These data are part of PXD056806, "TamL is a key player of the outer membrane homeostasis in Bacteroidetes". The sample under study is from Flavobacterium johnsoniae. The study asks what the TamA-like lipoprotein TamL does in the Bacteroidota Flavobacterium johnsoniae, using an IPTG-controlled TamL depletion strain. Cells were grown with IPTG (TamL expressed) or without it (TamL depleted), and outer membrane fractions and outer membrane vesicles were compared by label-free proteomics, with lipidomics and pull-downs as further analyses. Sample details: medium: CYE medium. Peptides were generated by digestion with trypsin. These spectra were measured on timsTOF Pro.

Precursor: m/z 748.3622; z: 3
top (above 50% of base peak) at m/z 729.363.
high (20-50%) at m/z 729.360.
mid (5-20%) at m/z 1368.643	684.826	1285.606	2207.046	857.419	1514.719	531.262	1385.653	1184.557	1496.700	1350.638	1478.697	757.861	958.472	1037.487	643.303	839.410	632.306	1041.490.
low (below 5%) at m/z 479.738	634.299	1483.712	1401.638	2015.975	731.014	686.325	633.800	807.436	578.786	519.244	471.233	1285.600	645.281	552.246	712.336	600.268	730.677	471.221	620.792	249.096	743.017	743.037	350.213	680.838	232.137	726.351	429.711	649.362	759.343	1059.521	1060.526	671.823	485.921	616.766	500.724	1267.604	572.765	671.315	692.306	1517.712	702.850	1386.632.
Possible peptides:
#1 GLIVHQ(deam)GTDDFTTQPTGNAGGR | more likely than not, 80%
#2 something unlisted | less likely, 20%
Interpreted peaks: 232.137 y2; 531.262 y6; 632.306 y7; 729.363 y8; 857.419 y9; 958.472 y10; 479.738 y10++; 1059.521 y11; 649.362 b6; 807.436 b8; 1037.487 b10; 519.244 b10++; 1184.557 b11; 1285.606 b12; 643.303 b12++; 1386.632 b13; 1514.719 b14; 757.861 b14++; 712.336 y8-NH3; 839.410 y9-H2O; 471.221 y10-NH3++; 1041.490 y11-H2O; 1267.604 b12-H2O; 634.299 b12-H2O++; 1368.643 b13-H2O; 684.826 b13-H2O++; 1496.700 b14-H2O; 1060.526 y11 M+1